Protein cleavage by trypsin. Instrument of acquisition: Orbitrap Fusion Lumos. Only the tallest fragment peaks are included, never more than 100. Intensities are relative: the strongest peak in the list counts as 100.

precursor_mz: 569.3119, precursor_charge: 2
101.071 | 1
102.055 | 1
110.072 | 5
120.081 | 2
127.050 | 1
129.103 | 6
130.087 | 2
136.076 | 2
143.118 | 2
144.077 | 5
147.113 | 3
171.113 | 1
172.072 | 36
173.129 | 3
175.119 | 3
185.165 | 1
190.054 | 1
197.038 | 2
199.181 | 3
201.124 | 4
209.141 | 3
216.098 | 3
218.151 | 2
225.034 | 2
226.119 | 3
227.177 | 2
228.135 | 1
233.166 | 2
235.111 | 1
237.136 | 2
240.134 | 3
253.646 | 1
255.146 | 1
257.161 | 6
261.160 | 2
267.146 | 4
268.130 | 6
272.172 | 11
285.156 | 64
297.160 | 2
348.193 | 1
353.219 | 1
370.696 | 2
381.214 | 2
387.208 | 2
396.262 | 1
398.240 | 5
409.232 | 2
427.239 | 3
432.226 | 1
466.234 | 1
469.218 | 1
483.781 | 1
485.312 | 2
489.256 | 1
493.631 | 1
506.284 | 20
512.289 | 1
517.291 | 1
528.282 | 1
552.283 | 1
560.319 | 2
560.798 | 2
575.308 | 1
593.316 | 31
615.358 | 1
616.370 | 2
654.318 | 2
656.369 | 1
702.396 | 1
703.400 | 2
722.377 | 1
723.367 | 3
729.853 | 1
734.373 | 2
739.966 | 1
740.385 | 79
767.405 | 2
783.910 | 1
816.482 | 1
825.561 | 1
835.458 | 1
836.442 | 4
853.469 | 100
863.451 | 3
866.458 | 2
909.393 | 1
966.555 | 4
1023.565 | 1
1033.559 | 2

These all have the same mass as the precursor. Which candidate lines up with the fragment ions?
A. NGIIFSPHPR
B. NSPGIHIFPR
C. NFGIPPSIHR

A, sequence NGIIFSPHPR. Count of matched b and y ions: 17 for A, 5 for B and 4 for C.

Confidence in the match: firm
Peak assignments: y7 = 853.469, y6 = 740.385, b3 = 285.156, b2 = 172.072, y5 = 593.316, y4 = 506.284, y2 = 272.172, a3 = 257.161, b3-NH3 = 268.130, a2 = 144.077, immonium H = 110.072, b4 = 398.240, y7-NH3 = 836.442, y8 = 966.555, b3-H2O = 267.146, y7++ = 427.239, y1 = 175.119, int(II-CO) = 199.181, b8 = 866.458, y3 = 409.232, b4-NH3 = 381.214, int(IF-CO) = 233.166, int(IF) = 261.160, y6++ = 370.696, int(GI-CO) = 143.118, immonium F = 120.081, int(II) = 227.177, y5++ = 297.160, p-NH3++ = 560.798, y7-H2O = 835.458, y6-H2O = 722.377, int(FSPH) = 469.218, y5-H2O = 575.308, y2-NH3 = 255.146, int(GI) = 171.113, y4-NH3 = 489.256, y8++ = 483.781, int(IFS) = 348.193, y9++ = 512.289, b5-NH3 = 528.282